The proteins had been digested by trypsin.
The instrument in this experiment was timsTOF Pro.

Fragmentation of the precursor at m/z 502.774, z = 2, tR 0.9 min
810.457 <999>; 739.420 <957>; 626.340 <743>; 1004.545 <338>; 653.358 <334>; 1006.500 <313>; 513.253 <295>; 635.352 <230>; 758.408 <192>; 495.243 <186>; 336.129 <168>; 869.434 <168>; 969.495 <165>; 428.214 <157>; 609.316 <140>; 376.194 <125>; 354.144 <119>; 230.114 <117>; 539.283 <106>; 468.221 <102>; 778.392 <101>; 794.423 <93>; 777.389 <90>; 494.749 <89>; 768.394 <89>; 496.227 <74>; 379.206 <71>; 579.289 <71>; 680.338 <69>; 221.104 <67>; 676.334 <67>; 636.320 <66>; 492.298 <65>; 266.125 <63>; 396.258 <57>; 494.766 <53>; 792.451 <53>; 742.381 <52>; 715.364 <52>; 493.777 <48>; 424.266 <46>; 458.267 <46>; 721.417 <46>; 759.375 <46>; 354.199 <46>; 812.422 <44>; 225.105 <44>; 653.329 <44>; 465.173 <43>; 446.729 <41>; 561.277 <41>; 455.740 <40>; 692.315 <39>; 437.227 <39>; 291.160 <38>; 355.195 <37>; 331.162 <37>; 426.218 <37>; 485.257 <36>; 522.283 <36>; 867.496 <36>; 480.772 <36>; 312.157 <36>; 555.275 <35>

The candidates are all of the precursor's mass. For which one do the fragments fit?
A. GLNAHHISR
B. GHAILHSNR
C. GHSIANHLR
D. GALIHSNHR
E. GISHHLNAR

Final answer: B, GHAILHSNR.

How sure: 99%
Peak assignments: b3 at 266.125, y3 at 376.194, b4 at 379.206, b5 at 492.298, y4-H2O at 495.243, y4-NH3 at 496.227, y4 at 513.253, y5-NH3 at 609.316, y5 at 626.340, y6-H2O at 721.417, y6 at 739.420, y7-H2O at 792.451, y7 at 810.457, b8-H2O at 812.422, precursor at 1004.545